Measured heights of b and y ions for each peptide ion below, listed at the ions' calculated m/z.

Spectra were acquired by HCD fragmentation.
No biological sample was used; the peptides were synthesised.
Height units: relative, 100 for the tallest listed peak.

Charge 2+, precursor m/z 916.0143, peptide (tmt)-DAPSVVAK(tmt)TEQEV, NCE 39
118.086(1) <y_1+>
345.197(100) <b_1+>
416.234(36) <b_2+>
513.287(5) <b_3+>
600.319(16) <b_4+>
613.879(6) <b_8++>
664.403(2) <b_9++>
699.387(16) <b_5+>
728.924(4) <b_10++>
792.953(2) <b_11++>
798.456(11) <b_6+>
857.475(2) <b_12++>
869.493(6) <b_7+>
962.536(3) <y_6+>
1033.573(5) <y_7+>
1132.641(2) <y_8+>
1415.794(2) <y_11+>

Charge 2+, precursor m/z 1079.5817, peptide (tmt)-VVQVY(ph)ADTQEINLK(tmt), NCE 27
329.239(82) <b_1+>
376.276(85) <y_1+>
428.307(100) <b_2+>
489.360(28) <y_2+>
556.366(58) <b_3+>
603.403(62) <y_3+>
655.434(46) <b_4+>
716.487(35) <y_4+>
845.529(23) <y_5+>
898.464(21) <b_5+>
969.501(11) <b_6+>
973.588(10) <y_6+>
1074.636(72) <y_7+>
1084.528(72) <b_7+>
1189.663(17) <y_8+>
1260.700(17) <y_9+>
1313.634(10) <b_9+>
1442.677(20) <b_10+>
1503.729(25) <y_10+>
1555.761(20) <b_11+>
1602.798(25) <y_11+>
1782.888(16) <b_13+>
1829.925(22) <y_13+>

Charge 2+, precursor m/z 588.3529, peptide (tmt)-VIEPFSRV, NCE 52
118.086(2) <y_1+>
274.187(6) <y_2+>
329.239(100) <b_1+>
361.219(5) <y_3+>
442.323(55) <b_2+>
508.288(3) <y_4+>
571.365(59) <b_3+>
605.341(13) <y_5+>
668.418(3) <b_4+>
847.467(2) <y_7+>

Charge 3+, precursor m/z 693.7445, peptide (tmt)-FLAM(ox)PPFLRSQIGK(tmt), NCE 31
376.276(17) <y_1+>
377.239(67) <b_1+>
433.297(50) <y_2+>
490.323(50) <b_2+>
546.381(17) <y_3+>
561.360(50) <b_3+>
637.893(17) <y_9++>
686.419(100) <y_10++>
708.395(50) <b_4+>
759.937(17) <y_11++>
761.472(33) <y_5+>
795.455(33) <y_12++>
851.997(33) <y_13++>